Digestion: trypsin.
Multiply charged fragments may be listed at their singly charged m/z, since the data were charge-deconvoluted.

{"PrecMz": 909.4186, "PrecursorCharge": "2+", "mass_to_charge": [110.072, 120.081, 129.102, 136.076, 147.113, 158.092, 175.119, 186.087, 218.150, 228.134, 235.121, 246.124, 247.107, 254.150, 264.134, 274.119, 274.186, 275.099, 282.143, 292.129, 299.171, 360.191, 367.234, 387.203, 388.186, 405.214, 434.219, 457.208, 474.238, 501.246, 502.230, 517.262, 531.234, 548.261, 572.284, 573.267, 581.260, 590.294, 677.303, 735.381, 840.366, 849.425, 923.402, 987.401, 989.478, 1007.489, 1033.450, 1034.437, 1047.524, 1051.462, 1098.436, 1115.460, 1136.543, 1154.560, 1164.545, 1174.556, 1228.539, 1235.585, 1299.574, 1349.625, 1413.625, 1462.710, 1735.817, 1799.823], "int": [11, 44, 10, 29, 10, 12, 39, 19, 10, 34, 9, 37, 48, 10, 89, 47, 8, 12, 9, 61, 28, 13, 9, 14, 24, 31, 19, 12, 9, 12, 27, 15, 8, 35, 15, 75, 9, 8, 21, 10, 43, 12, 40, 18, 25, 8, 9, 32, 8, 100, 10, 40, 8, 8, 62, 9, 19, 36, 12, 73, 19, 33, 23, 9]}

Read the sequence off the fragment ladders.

Precursor m/z = 909.4186, charge = 2+, neutral mass = 1816.823 Da.

y series, reading in from the C-terminus, initial value water plus a proton (19.018):
y1 175.119: +156.101 = R
y2 274.186: +99.067 = V
y3 434.219: +160.033 = C(+57.02)
y4 548.261: +114.042 = N
y5 677.303: +129.042 = E
y6 840.366: +163.063 = Y
y7 987.401: +147.035 = M(+15.99)
y8 1115.460: +128.059 = Q
y9 1228.539: +113.079 = L/I
y10 1299.574: +71.035 = A
y11 1413.625: +114.051 = N
From the last y ion to the intact peptide (MH+): 404.20 = a gap, not read here

b ions in order from the N-terminus, measured from a proton (1.007):
b2 292.129: +291.122 = perhaps Q + Y (order unknown)
b3 405.214: +113.085 = L/I
b5 590.294: +185.080 = perhaps A + N, or G + Q (order unknown)

Sequence with mass gaps: {291.122}LNALQM[+15.9949]YENC[+57.0215]VR. Any L could be I.

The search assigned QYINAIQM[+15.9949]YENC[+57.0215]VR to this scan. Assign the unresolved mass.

Gap 291.122 -> QY (291.122)
Whole peptide: calculated 1816.824 Da, measured 1816.823.

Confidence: confident
Fragment annotation: 175.119 y1, 274.186 y2, 434.219 y3, 548.261 y4, 677.303 y5, 840.366 y6, 987.401 y7, 1115.460 y8, 1228.539 y9, 1299.574 y10, 1413.625 y11, 292.129 b2, 405.214 b3, 590.294 b5, 158.092 y1-NH3, 531.234 y4-NH3, 923.402 y7-CH4SO, 1051.462 y8-CH4SO, 1098.436 y8-NH3, 1164.545 y9-CH4SO, 1235.585 y10-CH4SO, 1349.625 y11-CH4SO, 1462.710 y12-CH4SO, 274.119 b2-H2O, 387.203 b3-H2O, 388.186 b3-NH3, 501.246 b4-H2O, 502.230 b4-NH3, 572.284 b5-H2O, 573.267 b5-NH3, 264.134 a2, 186.087 int. NA, 228.134 int. IN, 299.171 int. INA, 136.076 Y immonium